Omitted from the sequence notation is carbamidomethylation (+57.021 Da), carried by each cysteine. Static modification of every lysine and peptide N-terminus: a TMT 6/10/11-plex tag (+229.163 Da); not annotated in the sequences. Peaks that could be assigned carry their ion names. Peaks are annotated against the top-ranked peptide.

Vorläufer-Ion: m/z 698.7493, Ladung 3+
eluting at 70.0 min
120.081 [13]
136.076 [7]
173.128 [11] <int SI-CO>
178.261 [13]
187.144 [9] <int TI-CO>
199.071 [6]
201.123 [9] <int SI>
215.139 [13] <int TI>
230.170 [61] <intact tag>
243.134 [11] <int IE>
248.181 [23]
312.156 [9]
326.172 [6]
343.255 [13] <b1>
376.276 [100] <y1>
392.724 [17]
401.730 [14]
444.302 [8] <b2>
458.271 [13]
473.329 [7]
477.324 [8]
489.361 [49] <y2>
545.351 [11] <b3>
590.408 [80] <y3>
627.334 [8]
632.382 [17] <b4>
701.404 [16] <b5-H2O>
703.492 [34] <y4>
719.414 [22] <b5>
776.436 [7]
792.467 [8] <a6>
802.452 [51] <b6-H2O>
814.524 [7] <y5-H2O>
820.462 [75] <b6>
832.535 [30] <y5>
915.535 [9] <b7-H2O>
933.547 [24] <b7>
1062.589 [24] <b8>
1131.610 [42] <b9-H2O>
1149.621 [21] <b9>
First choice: LTTSSTIESIEITIK
ID confidence: 0.99
PTMs: only the fixed ones
Elemental formula: C87[13C]8H166N18[15N]2O31
Calculated mass: 2093.2237 Da
Matched intensity: 83%
Measured neutral mass: 2093.226 Da
Stretches of unproven order: none

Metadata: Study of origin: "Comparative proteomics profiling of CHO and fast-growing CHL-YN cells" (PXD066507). Species: Cricetulus griseus. The study compares the proteomes of antibody-producing Chinese hamster lung (CHL-YN) cells, antibody-producing CHO-K1 cells and Chinese hamster lung tissue. The aim is to find which features of the fast-growing CHL-YN host come from the tissue and which are unique to the cell line. Biological triplicates of each group were TMT10plex-labelled, pooled and fractionated into 24 fractions, so each run holds all groups. For digestion, trypsin was used. Spectra were acquired by HCD fragmentation; the instrument was Orbitrap Fusion Lumos.